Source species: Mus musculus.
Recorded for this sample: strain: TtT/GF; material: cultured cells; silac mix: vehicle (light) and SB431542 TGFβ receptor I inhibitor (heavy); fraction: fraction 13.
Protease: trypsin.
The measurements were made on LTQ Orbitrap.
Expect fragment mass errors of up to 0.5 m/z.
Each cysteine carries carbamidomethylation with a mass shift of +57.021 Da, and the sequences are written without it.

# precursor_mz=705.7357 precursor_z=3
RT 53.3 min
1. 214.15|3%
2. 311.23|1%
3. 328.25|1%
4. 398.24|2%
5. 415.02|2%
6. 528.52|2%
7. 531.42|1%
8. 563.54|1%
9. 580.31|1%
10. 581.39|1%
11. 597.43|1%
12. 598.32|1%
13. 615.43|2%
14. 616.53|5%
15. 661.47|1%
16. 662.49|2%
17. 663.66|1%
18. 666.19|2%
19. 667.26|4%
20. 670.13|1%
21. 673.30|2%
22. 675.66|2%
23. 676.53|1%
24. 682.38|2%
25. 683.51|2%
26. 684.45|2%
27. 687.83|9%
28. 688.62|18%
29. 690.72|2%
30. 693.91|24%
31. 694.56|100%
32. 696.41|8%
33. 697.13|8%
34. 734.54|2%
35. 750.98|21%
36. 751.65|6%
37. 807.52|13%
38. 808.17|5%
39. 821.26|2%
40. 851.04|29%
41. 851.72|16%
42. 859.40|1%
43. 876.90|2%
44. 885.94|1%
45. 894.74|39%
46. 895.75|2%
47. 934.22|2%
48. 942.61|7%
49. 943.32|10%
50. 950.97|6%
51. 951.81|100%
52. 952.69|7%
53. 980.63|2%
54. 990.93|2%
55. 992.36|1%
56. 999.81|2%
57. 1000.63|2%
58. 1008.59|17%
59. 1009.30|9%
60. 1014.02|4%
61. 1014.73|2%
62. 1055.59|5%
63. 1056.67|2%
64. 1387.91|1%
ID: VNNSSLIGVGYTQTLR[+6.0201]PGVK[+6.0201] - 0.90
Modifications: a heavy SILAC label on R16 and a heavy SILAC label on K20
Calculated mass: 2114.1887 Da
Precursor error: -1.6 ppm
Share of listed intensity explained: 63%
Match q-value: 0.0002
Protein: Non-selective voltage-gated ion channel VDAC2 (Vdac2, Q60930)
Location: 249-268
Order not fixed by the main ion series: G10-K20
Peak labels: y13 2+ at 694.56; y18 2+ at 951.81; y17 2+ at 894.74; y16 2+ at 851.04; y14 2+ at 750.98; y19 2+ at 1008.59; y15 2+ at 807.52; y18-H2O 2+ at 942.61; y11 2+ at 616.53; b2 at 214.15; y12 2+ at 666.19; b4-NH3 at 398.24